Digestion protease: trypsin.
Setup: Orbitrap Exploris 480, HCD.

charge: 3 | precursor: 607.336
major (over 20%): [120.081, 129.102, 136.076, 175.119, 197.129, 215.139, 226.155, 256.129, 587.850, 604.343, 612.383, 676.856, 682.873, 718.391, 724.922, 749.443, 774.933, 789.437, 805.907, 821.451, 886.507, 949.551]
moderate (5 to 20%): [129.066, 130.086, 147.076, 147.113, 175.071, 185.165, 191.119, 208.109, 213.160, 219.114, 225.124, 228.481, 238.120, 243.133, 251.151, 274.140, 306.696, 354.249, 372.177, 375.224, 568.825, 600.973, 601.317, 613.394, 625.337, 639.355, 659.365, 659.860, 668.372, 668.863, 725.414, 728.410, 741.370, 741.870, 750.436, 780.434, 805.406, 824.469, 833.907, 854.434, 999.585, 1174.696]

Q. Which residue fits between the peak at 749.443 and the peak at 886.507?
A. The observed gap, 137.064, agrees with the residue mass of histidine (H), 137.059.

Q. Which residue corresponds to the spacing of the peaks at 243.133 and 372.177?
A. The difference is 129.044, which corresponds to glutamate (E), residue mass 129.043.

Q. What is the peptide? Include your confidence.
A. EIEIQAHLHHPNILR
Conf.: very high, 99%

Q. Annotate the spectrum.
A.
| m/z | ion |
|---|---|
| 175.119 | y1 |
| 215.139 | a2 |
| 225.124 | b2-H2O |
| 243.133 | b2 |
| 306.696 | y5²⁺ |
| 372.177 | b3 |
| 375.224 | y6²⁺ |
| 568.825 | y9²⁺ |
| 604.343 | y10²⁺ |
| 612.383 | y5 |
| 659.860 | y11-NH3²⁺ |
| 668.372 | y11²⁺ |
| 724.922 | y12²⁺ |
| 749.443 | y6 |
| 780.434 | y13-H2O²⁺ |
| 789.437 | y13²⁺ |
| 886.507 | y7 |
| 999.585 | y8 |